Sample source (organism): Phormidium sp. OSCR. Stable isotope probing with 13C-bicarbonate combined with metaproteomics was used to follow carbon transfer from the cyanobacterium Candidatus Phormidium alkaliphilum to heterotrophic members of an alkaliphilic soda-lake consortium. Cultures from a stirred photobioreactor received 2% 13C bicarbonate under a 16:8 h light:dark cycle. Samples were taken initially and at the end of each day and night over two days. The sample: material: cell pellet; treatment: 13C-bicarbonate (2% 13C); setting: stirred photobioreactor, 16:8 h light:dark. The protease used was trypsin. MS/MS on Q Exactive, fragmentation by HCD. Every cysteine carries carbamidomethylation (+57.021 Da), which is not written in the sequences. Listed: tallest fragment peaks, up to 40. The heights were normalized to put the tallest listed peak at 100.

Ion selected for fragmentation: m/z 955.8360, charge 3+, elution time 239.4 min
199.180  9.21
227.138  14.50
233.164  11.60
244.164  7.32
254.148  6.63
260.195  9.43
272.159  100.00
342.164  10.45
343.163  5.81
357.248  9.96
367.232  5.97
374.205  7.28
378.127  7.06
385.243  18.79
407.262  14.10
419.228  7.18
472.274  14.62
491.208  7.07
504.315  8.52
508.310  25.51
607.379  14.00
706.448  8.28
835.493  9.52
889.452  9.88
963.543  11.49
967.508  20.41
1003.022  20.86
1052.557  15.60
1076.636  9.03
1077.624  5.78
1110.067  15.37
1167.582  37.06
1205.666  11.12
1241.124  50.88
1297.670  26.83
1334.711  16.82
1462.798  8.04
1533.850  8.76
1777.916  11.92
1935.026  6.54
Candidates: unknown
Neutral mass: 2864.486 Da